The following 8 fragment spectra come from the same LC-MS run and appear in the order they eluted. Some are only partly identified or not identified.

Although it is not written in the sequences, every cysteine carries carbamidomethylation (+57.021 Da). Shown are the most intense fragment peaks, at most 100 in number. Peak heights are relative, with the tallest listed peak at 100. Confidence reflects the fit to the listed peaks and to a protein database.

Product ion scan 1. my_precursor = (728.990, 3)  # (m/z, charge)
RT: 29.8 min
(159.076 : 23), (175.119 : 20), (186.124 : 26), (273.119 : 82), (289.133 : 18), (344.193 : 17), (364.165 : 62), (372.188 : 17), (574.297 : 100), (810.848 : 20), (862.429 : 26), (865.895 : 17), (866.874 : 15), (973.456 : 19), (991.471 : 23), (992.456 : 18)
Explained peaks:
| m/z | ion |
|---|---|
| 574.30 | y5 |
| 273.12 | b3 |
| 364.17 | y3 |
| 862.43 | y7 |
| 159.08 | b2 |
| 991.47 | y8 |
| 973.46 | y8-H2O |
| 289.13 | y2-H2O |
| 344.19 | a4 |
| 372.19 | b4 |
Interpretation: TGNVQCM[Oxidation]GTEVECKPIGCK via the M+1 peak (confidence 90%)
Monoisotopic mass: 2182.9479 Da; Intensity explained: 77%

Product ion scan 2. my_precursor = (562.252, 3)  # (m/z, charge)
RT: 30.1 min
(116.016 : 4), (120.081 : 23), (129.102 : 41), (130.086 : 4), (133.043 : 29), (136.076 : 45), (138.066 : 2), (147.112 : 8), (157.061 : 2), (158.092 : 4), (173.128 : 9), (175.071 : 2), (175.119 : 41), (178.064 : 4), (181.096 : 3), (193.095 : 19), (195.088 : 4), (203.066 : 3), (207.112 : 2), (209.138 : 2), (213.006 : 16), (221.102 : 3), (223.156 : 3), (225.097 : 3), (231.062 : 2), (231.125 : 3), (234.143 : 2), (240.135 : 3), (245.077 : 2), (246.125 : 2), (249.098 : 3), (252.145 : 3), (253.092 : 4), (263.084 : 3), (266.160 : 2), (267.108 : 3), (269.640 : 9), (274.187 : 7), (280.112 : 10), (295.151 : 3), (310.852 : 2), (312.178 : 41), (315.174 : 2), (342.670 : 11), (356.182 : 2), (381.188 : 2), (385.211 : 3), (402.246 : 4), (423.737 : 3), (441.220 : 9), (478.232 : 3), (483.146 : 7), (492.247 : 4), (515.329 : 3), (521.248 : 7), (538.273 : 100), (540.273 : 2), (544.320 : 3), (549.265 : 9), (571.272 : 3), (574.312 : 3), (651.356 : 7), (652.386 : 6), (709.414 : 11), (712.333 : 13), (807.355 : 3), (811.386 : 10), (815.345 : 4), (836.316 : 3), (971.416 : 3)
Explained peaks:
| m/z | ion |
|---|---|
| 538.27 | y4 |
| 136.08 | Imm-Y |
| 175.12 | y1 |
| 312.18 | y2 |
| 133.04 | Imm-C(cam) |
| 193.10 | a2 |
| 712.33 | b6 |
| 811.39 | y6 |
| 269.64 | y4^2 |
| 549.27 | b5 |
| 441.22 | y3 |
| 521.25 | y4-NH3 |
| 651.36 | y5 |
| 492.25 | int. YKEA |
| 158.09 | y1-NH3 |
| 295.15 | y2-NH3 |
| 478.23 | b4 |
| 971.42 | y7 |
| 267.11 | int. EH |
| 249.10 | int. EH-H2O |
Interpretation: GYKEAYCCIPEHR via the M+2 peak (confidence 99%)
Monoisotopic mass: 1681.7341 Da; Intensity explained: 58%

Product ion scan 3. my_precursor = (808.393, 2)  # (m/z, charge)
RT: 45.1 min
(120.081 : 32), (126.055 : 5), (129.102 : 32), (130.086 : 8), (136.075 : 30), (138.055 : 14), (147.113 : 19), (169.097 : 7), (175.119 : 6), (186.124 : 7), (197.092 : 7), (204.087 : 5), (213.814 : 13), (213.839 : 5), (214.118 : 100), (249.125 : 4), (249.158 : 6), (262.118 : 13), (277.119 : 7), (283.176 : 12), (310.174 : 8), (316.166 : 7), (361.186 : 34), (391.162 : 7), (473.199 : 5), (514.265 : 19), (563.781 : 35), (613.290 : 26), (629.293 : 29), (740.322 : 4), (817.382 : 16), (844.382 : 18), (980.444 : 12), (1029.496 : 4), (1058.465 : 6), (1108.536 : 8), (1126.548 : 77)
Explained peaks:
| m/z | ion |
|---|---|
| 214.12 | b2 |
| 1126.55 | y10 |
| 563.78 | y10^2 |
| 361.19 | b3 |
| 129.10 | y1-H2O |
| 120.08 | Imm-F |
| 136.08 | Imm-Y |
| 629.29 | y5 |
| 613.29 | int. PGKSQN[Deamidated] |
| 514.27 | y4 |
| 147.11 | y1 |
| 844.38 | y7 |
| 262.12 | int. NF |
| 283.18 | int. PGK |
| 1108.54 | y10-H2O |
| 130.09 | y1-NH3 |
| 310.17 | y2 |
| 197.09 | b2-NH3 |
| 391.16 | int. NFE |
| 277.12 | int. FE |
| 186.12 | a2 |
| 473.20 | b4-NH3 |
| 1029.50 | y9 |
| 740.32 | y6-NH3 |
| 249.13 | int. FE-CO |
Interpretation: VNFEPGKSQN[Deamidated]GFYK (confidence 99%)
Monoisotopic mass: 1614.7678 Da; Intensity explained: 85%

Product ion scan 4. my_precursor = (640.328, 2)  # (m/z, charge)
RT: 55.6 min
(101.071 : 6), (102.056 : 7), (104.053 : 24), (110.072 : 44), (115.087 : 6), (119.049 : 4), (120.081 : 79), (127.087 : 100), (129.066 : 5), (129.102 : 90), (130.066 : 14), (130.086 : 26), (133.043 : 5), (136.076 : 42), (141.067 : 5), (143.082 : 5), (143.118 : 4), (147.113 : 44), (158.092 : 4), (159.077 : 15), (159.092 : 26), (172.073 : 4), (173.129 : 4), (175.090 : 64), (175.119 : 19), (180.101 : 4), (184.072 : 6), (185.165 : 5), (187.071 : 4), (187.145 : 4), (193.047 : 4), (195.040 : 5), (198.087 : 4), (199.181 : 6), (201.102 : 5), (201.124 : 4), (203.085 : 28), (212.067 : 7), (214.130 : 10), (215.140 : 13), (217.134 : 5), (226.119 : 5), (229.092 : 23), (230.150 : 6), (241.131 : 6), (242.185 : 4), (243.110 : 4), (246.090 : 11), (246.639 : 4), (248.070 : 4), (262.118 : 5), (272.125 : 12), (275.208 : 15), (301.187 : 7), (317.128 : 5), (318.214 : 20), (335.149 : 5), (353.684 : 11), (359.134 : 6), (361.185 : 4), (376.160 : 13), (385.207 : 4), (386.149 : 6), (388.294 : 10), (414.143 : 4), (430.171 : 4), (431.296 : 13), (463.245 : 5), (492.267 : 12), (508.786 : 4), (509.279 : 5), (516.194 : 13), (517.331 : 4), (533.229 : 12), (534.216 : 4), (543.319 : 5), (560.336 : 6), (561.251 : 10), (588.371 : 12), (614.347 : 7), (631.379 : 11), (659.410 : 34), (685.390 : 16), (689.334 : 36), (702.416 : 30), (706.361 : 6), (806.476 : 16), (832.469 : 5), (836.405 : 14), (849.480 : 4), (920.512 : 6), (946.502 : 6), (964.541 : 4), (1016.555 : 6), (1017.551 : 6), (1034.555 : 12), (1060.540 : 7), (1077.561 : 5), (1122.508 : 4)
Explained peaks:
| m/z | ion |
|---|---|
| 129.10 | y1-H2O |
| 120.08 | Imm-F |
| 175.09 | a2 |
| 147.11 | y1 |
| 702.42 | y6 |
| 203.09 | b2 |
| 130.09 | y1-NH3 |
| 104.05 | Imm-M |
| 318.21 | y2 |
| 685.39 | y6-NH3 |
| 431.30 | y3 |
| 376.16 | int. NNF |
| 272.13 | int. AAE |
| 631.38 | y5 |
| 102.06 | Imm-E |
| 614.35 | y5-NH3 |
| 301.19 | y2-NH3 |
| 1060.54 | y9-NH3 |
| 560.34 | y4 |
| 946.50 | y8-NH3 |
| 317.13 | b3 |
| 543.32 | y4-NH3 |
| 1077.56 | y9 |
| 385.21 | int. AAEL |
| 414.14 | b4-NH3 |
| 849.48 | y7 |
Interpretation: AMNNFAAELK[Carbamyl]K (confidence 90%)
Monoisotopic mass: 1278.6391 Da; Intensity explained: 41%

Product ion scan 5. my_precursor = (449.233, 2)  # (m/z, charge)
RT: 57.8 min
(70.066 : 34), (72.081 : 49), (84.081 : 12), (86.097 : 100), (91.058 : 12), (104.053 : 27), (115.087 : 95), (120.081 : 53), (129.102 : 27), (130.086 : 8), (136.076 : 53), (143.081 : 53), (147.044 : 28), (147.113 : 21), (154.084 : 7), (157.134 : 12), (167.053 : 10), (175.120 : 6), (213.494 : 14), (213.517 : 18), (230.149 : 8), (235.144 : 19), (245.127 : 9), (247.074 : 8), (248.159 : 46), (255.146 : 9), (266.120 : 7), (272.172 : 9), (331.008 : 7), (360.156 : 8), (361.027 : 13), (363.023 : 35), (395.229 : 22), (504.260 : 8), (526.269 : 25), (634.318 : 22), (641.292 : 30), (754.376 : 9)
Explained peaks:
| m/z | ion |
|---|---|
| 86.10 | Imm-L/I |
| 115.09 | a2 |
| 120.08 | Imm-F |
| 143.08 | b2 |
| 248.16 | y2 |
| 641.29 | y5 |
| 104.05 | Imm-M |
| 129.10 | y1-H2O |
| 526.27 | y4 |
| 395.23 | y3 |
| 147.11 | y1 |
| 84.08 | Imm-K-NH3 |
| 754.38 | y6 |
| 130.09 | y1-NH3 |
| 230.15 | y2-H2O |
| 247.07 | int. DM |
| 360.16 | int. LDM |
Interpretation: AALDMFTK via the M+1 peak (confidence 99%)
Monoisotopic mass: 895.4473 Da; Intensity explained: 59%

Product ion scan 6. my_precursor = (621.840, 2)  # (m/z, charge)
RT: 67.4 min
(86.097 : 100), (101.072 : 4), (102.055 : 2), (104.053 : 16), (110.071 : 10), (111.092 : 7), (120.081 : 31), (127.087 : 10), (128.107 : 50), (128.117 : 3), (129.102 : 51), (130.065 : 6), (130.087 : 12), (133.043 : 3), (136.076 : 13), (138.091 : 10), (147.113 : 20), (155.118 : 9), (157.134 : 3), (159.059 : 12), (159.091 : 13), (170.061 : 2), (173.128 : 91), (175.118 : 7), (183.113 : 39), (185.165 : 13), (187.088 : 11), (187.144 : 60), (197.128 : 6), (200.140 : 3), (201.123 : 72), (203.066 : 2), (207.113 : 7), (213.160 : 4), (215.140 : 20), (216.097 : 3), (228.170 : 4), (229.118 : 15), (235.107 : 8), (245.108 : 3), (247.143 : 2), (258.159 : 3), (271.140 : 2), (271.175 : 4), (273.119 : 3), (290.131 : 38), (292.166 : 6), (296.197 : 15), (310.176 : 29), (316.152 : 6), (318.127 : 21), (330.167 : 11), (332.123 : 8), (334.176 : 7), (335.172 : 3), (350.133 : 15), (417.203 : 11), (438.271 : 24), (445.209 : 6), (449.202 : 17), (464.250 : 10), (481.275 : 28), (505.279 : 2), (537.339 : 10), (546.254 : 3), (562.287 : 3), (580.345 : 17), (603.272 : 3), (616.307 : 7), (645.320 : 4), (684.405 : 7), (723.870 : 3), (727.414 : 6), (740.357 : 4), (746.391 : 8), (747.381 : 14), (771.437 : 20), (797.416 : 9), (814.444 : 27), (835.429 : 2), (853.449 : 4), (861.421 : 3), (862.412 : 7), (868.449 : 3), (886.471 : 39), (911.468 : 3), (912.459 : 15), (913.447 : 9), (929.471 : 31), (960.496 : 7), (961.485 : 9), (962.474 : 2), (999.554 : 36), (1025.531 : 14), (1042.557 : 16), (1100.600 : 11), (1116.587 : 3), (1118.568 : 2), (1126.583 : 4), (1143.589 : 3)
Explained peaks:
| m/z | ion |
|---|---|
| 86.10 | Imm-L/I |
| 173.13 | a2 |
| 201.12 | b2 |
| 187.14 | int. TL-CO |
| 129.10 | y1-H2O |
| 183.11 | b2-H2O |
| 929.47 | y7 |
| 120.08 | Imm-F |
| 310.18 | y2 |
| 481.28 | y3 |
| 814.44 | y6 |
| 215.14 | int. TL |
| 147.11 | y1 |
| 580.35 | y4 |
| 449.20 | int. DSFV |
| 1042.56 | y8 |
| 229.12 | int. LD |
| 350.13 | int. DSF |
| 296.20 | b3-H2O |
| 1025.53 | y8-NH3 |
| 136.08 | Imm-Y |
| 130.09 | y1-NH3 |
| 330.17 | int. TLD |
| 464.25 | y3-NH3 |
| 797.42 | y6-NH3 |
| 235.11 | int. SF |
| 332.12 | int. DSF-H2O |
| 207.11 | int. SF-CO |
| 334.18 | int. SFV |
| 316.15 | int. LDS |
| 292.17 | y2-H2O |
| 197.13 | int. TL-H2O |
| 727.41 | y5 |
| 1126.58 | y9-NH3 |
| 271.18 | int. VK[Carbamyl] |
| 645.32 | b6-H2O |
| 335.17 | int. K[Carbamyl]Y |
| 911.47 | y7-H2O |
| 203.07 | int. DS |
| 247.14 | int. FV |
| 505.28 | int. SFVK[Carbamyl] |
Interpretation: VTLDSFVK[Carbamyl]YK (confidence 90%)
Monoisotopic mass: 1241.6656 Da; Intensity explained: 60%

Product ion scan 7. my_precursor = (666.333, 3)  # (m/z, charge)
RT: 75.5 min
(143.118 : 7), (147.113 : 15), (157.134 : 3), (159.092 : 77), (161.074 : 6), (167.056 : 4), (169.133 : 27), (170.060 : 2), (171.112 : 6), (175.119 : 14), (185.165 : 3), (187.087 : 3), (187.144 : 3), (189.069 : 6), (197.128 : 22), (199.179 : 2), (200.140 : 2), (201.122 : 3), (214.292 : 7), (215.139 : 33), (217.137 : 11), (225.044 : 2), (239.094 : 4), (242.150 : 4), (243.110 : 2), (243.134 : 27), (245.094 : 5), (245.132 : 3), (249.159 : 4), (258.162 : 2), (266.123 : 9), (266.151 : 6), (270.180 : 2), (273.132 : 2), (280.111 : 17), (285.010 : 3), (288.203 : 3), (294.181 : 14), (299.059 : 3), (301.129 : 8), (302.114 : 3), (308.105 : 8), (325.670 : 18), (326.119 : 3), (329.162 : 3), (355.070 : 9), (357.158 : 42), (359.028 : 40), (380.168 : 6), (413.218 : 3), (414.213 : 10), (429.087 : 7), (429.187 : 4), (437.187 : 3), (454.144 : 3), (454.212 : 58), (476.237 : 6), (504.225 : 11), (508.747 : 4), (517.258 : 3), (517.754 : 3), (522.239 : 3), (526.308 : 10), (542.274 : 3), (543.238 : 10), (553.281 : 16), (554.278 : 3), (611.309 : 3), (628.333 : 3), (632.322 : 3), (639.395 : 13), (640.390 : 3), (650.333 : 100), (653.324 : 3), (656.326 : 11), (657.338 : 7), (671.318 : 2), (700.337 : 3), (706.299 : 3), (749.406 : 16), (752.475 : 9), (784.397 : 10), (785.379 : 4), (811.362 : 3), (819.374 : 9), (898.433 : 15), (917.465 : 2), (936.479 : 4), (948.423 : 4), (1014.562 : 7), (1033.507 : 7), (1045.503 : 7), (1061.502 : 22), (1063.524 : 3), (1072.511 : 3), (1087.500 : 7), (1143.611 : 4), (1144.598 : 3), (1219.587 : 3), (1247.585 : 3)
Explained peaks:
| m/z | ion |
|---|---|
| 650.33 | y5 |
| 159.09 | Imm-W |
| 454.21 | y3 |
| 357.16 | int. PVC |
| 215.14 | a2 |
| 243.13 | b2 |
| 169.13 | int. VP-CO |
| 197.13 | int. VP |
| 1061.50 | b8 |
| 325.67 | y5^2 |
| 280.11 | int. CF-CO |
| 749.41 | y6 |
| 553.28 | y4 |
| 147.11 | y1 |
| 898.43 | b7 |
| 294.18 | y2 |
| 504.23 | int. PVCF |
| 784.40 | b6 |
| 414.21 | int. IYH |
| 266.12 | int. HQ |
| 308.11 | int. CF |
| 301.13 | int. YH |
| 1033.51 | a8 |
| 380.17 | int. HQN |
| 429.19 | int. YHQ |
| 542.27 | int. IYHQ |
| 1247.59 | b9 |
| 1219.59 | a9 |
| 437.19 | y3-NH3 |
| 273.13 | int. YH-CO |
| 243.11 | int. QN |
Interpretation: LEIYHQNYWVPVCFK via the M+1 peak (confidence 99%)
Monoisotopic mass: 1994.9713 Da; Intensity explained: 63%

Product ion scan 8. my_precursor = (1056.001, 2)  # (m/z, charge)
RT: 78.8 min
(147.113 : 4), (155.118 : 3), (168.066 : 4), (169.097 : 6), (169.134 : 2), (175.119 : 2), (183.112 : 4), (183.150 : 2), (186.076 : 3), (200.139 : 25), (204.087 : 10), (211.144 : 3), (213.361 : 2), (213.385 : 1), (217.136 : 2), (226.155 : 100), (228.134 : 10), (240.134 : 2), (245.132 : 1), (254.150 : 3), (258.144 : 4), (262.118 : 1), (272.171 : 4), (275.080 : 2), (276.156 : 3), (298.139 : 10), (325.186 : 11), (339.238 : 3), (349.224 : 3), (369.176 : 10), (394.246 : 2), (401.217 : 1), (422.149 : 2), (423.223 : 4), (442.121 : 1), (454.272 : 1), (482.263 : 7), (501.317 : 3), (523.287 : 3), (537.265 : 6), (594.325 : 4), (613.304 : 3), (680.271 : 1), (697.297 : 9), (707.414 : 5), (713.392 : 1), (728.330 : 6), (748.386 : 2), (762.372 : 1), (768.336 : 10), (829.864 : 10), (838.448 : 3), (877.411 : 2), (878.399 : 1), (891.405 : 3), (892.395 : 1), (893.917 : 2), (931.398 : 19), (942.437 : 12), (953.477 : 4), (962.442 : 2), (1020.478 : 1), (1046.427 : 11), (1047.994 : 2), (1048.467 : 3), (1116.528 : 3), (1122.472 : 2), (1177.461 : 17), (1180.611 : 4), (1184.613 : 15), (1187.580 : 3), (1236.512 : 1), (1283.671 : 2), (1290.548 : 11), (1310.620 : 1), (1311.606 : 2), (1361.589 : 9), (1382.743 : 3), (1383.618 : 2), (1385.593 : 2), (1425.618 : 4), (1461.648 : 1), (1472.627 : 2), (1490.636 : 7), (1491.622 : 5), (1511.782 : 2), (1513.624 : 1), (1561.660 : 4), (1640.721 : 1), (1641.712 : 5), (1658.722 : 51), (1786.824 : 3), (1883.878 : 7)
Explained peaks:
| m/z | ion |
|---|---|
| 1658.72 | y14 |
| 200.14 | a2 |
| 931.40 | y7 |
| 942.44 | y16^2 |
| 325.19 | b3 |
| 228.13 | b2 |
| 768.34 | y6 |
| 829.86 | y14^2 |
| 697.30 | y5 |
| 1883.88 | y16 |
| 1490.64 | y12 |
| 537.27 | y4 |
| 1641.71 | y14-NH3 |
| 423.22 | y3 |
| 147.11 | y1 |
| 1180.61 | b11 |
| 258.14 | y2-H2O |
| 1561.66 | y13 |
| 276.16 | y2 |
| 339.24 | int. LPK |
| 1786.82 | y15 |
| 422.15 | int. CNF |
| 893.92 | y15^2 |
| 1472.63 | y12-H2O |
| 394.25 | int. PKPA |
| 680.27 | y5-NH3 |
| 1640.72 | y14-H2O |
Interpretation: NLPKPADALMEYACNFEK (confidence 75%); or something else (confidence 25%)

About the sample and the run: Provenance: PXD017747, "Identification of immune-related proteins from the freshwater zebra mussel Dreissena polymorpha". The biological source of the sample is Dreissena polymorpha. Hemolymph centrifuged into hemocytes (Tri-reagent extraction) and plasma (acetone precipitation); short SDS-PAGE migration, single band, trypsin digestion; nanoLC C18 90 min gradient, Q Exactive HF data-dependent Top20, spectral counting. Digest: trypsin. Instrument: Q Exactive HF.